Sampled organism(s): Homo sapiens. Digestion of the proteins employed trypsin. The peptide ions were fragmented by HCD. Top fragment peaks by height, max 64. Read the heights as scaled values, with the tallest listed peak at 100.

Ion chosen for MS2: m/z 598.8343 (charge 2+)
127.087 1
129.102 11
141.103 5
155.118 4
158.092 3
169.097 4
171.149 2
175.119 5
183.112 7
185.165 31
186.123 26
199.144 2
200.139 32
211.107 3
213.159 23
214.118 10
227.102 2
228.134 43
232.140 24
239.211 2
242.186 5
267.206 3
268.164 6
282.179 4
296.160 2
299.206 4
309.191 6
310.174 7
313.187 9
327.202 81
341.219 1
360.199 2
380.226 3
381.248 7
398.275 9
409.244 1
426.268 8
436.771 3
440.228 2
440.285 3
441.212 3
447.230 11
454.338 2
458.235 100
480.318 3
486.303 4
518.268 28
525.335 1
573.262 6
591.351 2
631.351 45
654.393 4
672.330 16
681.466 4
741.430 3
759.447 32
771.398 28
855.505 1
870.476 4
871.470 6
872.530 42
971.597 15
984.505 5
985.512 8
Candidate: VLNVVVDPQ(deam)GR, 99%
Molecular formula: C52H89N15O17 | Theoretical neutral mass: 1195.6561 Da | Backbone bonds with an ion: 8 of 10 | Protein: Receptor-type tyrosine-protein phosphatase R (PTPRR, Q15256) | Residues: 298-308 | Precursor neutral mass: 1195.654 Da
Fragment ions:
127.087 1 unassigned
129.102 11 unassigned
141.103 5 unassigned
155.118 4 unassigned
158.092 3 y(1)-NH3
169.097 4 unassigned
171.149 2 int. VV-CO
175.119 5 y(1)
183.112 7 unassigned
185.165 31 a(2)
186.123 26 int. NV-CO
199.144 2 int. VV
200.139 32 int. LN-CO
211.107 3 unassigned
213.159 23 b(2)
214.118 10 int. NV
227.102 2 int. PQ(deam)
228.134 43 int. LN
232.140 24 y(2)
239.211 2 unassigned
242.186 5 unassigned
267.206 3 unassigned
268.164 6 unassigned
282.179 4 unassigned
296.160 2 unassigned
299.206 4 a(3)
309.191 6 b(3)-H2O
310.174 7 b(3)-NH3
313.187 9 int. NVV
327.202 81 b(3)
341.219 1 unassigned
360.199 2 unassigned
380.226 3 unassigned
381.248 7 unassigned
398.275 9 a(4)
409.244 1 b(4)-NH3
426.268 8 b(4)
436.771 3 unassigned
440.228 2 unassigned
440.285 3 unassigned
441.212 3 y(4)-NH3
447.230 11 unassigned
454.338 2 unassigned
458.235 100 y(4)
480.318 3 unassigned
486.303 4 unassigned
518.268 28 unassigned
525.335 1 b(5)
573.262 6 y(5)
591.351 2 unassigned
631.351 45 unassigned
654.393 4 unassigned
672.330 16 y(6)
681.466 4 unassigned
741.430 3 unassigned
759.447 32 unassigned
771.398 28 y(7)
855.505 1 unassigned
870.476 4 unassigned
871.470 6 unassigned
872.530 42 unassigned
971.597 15 unassigned
984.505 5 y(9)
985.512 8 unassigned